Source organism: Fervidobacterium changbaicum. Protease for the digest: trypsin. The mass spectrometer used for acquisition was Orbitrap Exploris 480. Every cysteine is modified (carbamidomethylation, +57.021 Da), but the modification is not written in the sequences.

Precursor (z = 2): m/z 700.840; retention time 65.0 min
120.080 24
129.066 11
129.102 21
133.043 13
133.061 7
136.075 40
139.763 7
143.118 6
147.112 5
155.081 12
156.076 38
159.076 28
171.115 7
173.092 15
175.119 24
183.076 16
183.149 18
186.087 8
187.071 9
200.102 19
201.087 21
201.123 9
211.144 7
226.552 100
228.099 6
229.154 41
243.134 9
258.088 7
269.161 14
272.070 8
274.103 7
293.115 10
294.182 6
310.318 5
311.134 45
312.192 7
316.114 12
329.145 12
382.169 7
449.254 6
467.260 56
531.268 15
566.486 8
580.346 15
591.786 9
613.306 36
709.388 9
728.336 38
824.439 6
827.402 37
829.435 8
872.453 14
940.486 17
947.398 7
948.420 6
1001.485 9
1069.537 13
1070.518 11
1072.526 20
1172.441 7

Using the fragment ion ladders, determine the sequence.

From precursor m/z 700.840 and charge 2+, the neutral mass comes to 1399.665 Da.

Here is the y series, read from the C-terminus and starting from water plus a proton (19.018):
y1 156.076: +137.058 = H
y2 269.161: +113.085 = L/I
y4 467.260: +198.099 = a gap consistent with P + T
y5 580.346: +113.086 = L/I
y6 709.388: +129.042 = E
y7 872.453: +163.065 = Y
y8 1001.485: +129.032 = E
y9 1072.526: +71.041 = A
From the last y ion to the whole peptide (MH+): 328.15 = unidentified residues

The b series is read from the N-terminus and starts from a proton (1.007):
b2 201.087: +200.080 = a gap consistent with A + E
b3 329.145: +128.058 = Q

Reading, N- to C-terminus: (200.080 Da)QAEYEL(198.099 Da)LH (unresolved stretches are given as masses). I and L are not distinguished.

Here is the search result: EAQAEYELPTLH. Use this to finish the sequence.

EA weighs 200.080, for the gap of 200.080.
PT weighs 198.100, for the gap of 198.099.
Total: 1399.662 Da calculated, 1399.665 Da from the precursor.

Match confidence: high, 99%
Identified fragments: [(136.08, "Imm-Y"), (156.08, "y1"), (173.09, "a2"), (183.08, "b2-H2O"), (201.09, "b2"), (269.16, "y2"), (294.18, "internal LPT-H2O"), (311.13, "b3-H2O"), (312.19, "internal LPT"), (329.15, "b3"), (382.17, "b4-H2O"), (449.25, "y4-H2O"), (467.26, "y4"), (580.35, "y5"), (591.79, "y10-H2O++"), (709.39, "y6"), (872.45, "y7"), (1001.49, "y8"), (1072.53, "y9")]